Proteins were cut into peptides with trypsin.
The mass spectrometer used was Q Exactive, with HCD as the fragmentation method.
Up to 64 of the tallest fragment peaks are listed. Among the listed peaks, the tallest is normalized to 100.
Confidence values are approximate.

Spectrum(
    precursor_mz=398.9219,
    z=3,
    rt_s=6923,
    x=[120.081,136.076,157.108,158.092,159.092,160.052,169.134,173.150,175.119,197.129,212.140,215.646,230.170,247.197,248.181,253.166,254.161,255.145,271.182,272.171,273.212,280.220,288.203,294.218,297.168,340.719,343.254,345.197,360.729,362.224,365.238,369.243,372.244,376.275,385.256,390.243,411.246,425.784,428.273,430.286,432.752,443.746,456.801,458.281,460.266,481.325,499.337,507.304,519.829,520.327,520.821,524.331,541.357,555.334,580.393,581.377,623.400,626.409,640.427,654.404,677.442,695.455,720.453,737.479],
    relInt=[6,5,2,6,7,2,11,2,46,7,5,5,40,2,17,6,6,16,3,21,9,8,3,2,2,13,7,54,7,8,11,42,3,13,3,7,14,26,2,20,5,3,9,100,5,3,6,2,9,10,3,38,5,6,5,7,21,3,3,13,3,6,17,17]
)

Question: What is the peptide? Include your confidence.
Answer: [+229.1629]-DIPVLRPR (prob. 99%)

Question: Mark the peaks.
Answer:
- 175.119: y1
- 272.171: y2
- 428.273: y3
- 541.357: y4
- 271.182: y4 2+
- 640.427: y5
- 737.479: y6
- 369.243: y6 2+
- 425.784: y7 2+
- 345.197: b1
- 458.281: b2
- 555.334: b3
- 654.404: b4
- 157.108: y1-H2O
- 158.092: y1-NH3
- 254.161: y2-H2O
- 255.145: y2-NH3
- 411.246: y3-NH3
- 524.331: y4-NH3
- 623.400: y5-NH3
- 720.453: y6-NH3
- 360.729: y6-NH3 2+
- 430.286: a2
- 626.409: a4
- 169.134: internal PV-CO
- 197.129: internal PV
- 230.170: tag ion

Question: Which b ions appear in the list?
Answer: b1, b2, b3 and b4.

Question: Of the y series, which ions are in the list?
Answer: y1, y2, y3, y4, y5, y6 and y7.